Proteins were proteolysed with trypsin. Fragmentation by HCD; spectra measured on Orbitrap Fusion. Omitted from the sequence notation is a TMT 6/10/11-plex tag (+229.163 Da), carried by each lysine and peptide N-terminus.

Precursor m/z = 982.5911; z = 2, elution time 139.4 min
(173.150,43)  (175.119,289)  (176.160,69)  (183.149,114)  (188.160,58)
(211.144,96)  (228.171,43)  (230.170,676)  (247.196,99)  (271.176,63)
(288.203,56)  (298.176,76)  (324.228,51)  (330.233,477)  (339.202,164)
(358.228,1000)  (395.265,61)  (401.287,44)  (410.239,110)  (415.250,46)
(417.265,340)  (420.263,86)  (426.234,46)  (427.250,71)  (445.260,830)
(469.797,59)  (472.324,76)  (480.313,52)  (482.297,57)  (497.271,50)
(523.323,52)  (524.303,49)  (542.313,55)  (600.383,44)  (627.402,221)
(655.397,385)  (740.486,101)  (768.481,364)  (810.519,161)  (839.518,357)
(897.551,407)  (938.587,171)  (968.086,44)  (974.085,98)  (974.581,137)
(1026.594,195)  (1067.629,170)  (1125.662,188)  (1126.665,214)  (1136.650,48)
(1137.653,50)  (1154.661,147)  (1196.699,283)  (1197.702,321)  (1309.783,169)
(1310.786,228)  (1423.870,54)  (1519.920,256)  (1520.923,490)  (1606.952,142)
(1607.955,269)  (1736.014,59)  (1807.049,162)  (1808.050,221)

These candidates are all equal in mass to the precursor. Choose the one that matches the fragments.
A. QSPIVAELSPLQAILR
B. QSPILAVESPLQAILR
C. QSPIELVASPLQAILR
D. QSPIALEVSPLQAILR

Which one? B, QSPILAVESPLQAILR. b and y ions matched in the spectrum: 16 for A, 22 for B, 16 for C and 18 for D.

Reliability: 99%
Interpreted peaks: {"358.228": "b1", "445.260": "b2", "230.170": "whole tag", "330.233": "a1", "897.551": "y8", "655.397": "b4", "768.481": "b5", "839.518": "b6", "417.265": "a2", "1197.702": "y11+i", "175.119": "y1", "1196.699": "y11", "1607.955": "y15+i", "1519.920": "y14", "1310.786": "y12+i", "627.402": "a4", "1126.665": "a9", "1026.594": "y9", "1125.662": "y10", "938.587": "b7", "1067.629": "b8", "1309.783": "y12", "339.202": "internal PLQ", "810.519": "y7", "1154.661": "b9", "1606.952": "y15", "974.581": "parent-NH3²⁺+i", "183.149": "internal PI-CO", "410.239": "internal PLQA", "740.486": "a5", "974.085": "parent-NH3²⁺", "211.144": "internal PI", "472.324": "y4", "298.176": "internal SPI", "427.250": "b2-H2O", "271.176": "y2-NH3", "395.265": "internal PILA", "288.203": "y2", "542.313": "b3", "523.323": "internal PLQAI", "324.228": "internal PIL", "1137.653": "b9-H2O+i", "524.303": "b3-H2O", "1136.650": "b9-H2O", "426.234": "internal SPLQ", "600.383": "y5", "401.287": "y3"}